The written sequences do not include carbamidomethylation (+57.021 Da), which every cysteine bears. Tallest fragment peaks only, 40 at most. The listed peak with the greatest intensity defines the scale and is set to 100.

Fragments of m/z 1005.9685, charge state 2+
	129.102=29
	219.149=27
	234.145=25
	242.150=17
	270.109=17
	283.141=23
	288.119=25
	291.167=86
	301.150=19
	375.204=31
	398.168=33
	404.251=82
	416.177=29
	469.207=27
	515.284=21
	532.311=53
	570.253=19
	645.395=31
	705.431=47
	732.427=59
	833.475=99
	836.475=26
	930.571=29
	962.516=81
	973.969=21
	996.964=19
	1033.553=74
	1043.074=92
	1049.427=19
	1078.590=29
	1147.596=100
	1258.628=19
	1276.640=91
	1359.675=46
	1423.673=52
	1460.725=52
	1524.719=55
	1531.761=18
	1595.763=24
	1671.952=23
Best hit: AGATDATM[Oxidation]ENAETSLQLGSK (confident, 99%)
Modified residues: oxidation on M8; Molecular formula: C80H135N23O35S; Intensity explained: 82%; Bonds covered: 15 of 19; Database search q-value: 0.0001; Protein match: K(+) efflux antiporter 3 (KIW84_072687, A0A9D4VLY1); Residues whose order the peaks leave open: A1-T4, S19-K20
Peak annotations:
m/z 129.102: y1-18
m/z 234.145: y2
m/z 242.150: int LQ
m/z 270.109: int ATD-18
m/z 283.141: b4-18
m/z 288.119: int ATD
m/z 291.167: y3
m/z 301.150: b4
m/z 398.168: b5-18
m/z 404.251: y4
m/z 416.177: b5
m/z 469.207: b6-18
m/z 515.284: y5-17
m/z 532.311: y5
m/z 570.253: b7-18
m/z 645.395: y6
m/z 732.427: y7
m/z 833.475: y8
m/z 962.516: y9
m/z 973.969: parent-64^2
m/z 996.964: parent-18^2
m/z 1033.553: y10
m/z 1049.427: b11
m/z 1147.596: y11
m/z 1258.628: y12-18
m/z 1276.640: y12
m/z 1359.675: y13-64
m/z 1423.673: y13
m/z 1460.725: y14-64
m/z 1524.719: y14
m/z 1531.761: y15-64
m/z 1595.763: y15

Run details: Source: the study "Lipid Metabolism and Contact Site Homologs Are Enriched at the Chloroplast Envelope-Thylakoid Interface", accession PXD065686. Species sampled: Lathyrus oleraceus. The sample: material: chloroplast membrane fraction; extract: sucrose gradient membrane fraction, in-gel tryptic digest. Digestion enzyme: trypsin. Data acquired on Orbitrap Eclipse.